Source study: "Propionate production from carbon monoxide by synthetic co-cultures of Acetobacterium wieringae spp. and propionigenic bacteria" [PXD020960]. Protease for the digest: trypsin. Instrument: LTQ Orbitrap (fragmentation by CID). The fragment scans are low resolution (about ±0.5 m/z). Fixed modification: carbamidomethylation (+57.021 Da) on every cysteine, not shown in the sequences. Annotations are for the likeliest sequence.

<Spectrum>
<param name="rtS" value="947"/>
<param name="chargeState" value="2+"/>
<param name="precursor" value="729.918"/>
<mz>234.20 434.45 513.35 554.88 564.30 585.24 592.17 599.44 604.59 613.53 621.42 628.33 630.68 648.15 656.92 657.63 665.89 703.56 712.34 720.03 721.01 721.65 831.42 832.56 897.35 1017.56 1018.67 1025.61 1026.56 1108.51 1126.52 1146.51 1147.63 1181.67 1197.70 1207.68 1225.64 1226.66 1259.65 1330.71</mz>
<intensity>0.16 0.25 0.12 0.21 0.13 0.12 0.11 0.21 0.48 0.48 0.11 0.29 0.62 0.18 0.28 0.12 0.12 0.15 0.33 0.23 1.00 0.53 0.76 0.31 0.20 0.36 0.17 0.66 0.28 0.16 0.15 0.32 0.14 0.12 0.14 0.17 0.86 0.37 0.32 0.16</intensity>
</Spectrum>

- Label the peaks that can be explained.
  {"y2": 234.20, "b5": 513.35, "b11 2+": 613.53, "y11-H2O 2+": 621.42, "b6": 628.33, "y11 2+": 630.68, "b12 2+": 656.92, "parent-H2O 2+": 721.01, "y7": 831.42, "y7 iso1": 832.56, "b8": 897.35, "y9": 1017.56, "y9 iso1": 1018.67, "b9": 1025.61, "b9 iso1": 1026.56, "b10-H2O": 1108.51, "b10": 1126.52, "y10": 1146.51, "y10 iso1": 1147.63, "a11": 1197.70, "b11-H2O": 1207.68, "b11": 1225.64, "b11 iso1": 1226.66, "y11": 1259.65}

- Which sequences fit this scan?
  AKIEADRLQTVSK
Est. probability: 0.95